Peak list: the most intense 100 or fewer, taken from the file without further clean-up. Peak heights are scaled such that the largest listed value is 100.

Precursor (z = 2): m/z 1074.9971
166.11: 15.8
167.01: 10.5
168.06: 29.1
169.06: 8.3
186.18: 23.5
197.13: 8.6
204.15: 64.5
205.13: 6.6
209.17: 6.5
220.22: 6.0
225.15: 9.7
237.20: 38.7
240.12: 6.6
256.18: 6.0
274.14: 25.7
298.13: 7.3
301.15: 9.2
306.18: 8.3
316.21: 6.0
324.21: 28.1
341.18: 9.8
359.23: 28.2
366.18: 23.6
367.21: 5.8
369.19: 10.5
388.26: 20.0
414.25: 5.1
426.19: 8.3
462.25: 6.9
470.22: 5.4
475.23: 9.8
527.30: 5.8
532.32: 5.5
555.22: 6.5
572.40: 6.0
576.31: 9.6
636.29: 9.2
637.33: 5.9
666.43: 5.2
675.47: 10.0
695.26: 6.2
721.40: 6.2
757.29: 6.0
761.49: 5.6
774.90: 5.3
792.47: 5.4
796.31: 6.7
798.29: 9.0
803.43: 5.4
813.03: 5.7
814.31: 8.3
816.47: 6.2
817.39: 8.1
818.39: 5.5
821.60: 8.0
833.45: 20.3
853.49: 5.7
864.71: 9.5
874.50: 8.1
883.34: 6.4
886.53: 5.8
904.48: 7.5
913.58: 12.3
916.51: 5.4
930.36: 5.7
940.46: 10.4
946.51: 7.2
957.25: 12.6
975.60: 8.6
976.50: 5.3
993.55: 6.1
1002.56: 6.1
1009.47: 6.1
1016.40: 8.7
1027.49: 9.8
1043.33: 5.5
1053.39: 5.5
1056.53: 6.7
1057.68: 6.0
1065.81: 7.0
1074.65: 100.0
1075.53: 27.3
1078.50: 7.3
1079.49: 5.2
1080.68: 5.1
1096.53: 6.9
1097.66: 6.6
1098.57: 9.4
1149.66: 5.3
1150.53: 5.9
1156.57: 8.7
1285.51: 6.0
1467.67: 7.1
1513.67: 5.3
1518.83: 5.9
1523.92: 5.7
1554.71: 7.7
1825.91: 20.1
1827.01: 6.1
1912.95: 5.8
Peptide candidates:
#1 VHSPSGAVEECHVSELEPDK (prob. 99%)
Mods: none
Elemental formula: C90H141N25O34S
Calculated mass: 2147.9793 Da
Intensity explained: 27%
Bonds covered: 10 of 19
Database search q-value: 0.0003
Measured neutral mass: 2147.980 Da
Order not shown by the fragments: V1-H2, P4-S5, G6-A7, V8-E9, S14-E17, P18-K20
What each peak is: a2 at 209.17, b2 at 237.20, b3-H2O at 306.18, b3 at 324.21, y3-H2O at 341.18, y3 at 359.23, y4-H2O at 470.22, b7 at 636.29, y7 at 817.39, y7+i at 818.39, y15²⁺ at 821.60, b9 or y16²⁺ at 864.71, y17²⁺ at 913.58, y8 at 916.51, y18²⁺ at 957.25, b10-H2O at 975.60, b10-H2O+i at 976.50, b10 at 993.55, y9 at 1053.39, b11-H2O at 1078.50, b11-H2O+i at 1079.49, b11 at 1096.53, y10 at 1156.57, y11 at 1285.51, y13 at 1513.67, y17 at 1825.91, y17+i at 1827.01, y18 at 1912.95

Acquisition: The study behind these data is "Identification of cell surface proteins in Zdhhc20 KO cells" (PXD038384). Sample source (organism): Mus musculus. Sample details: material: pancreatic cancer cells; genotype: wild type (parental); extract: cell surface biotinylation enrichment. Protease used: trypsin. These are HCD spectra acquired on Orbitrap Fusion Lumos. Low-resolution MS/MS; allow 0.5 m/z on fragment masses.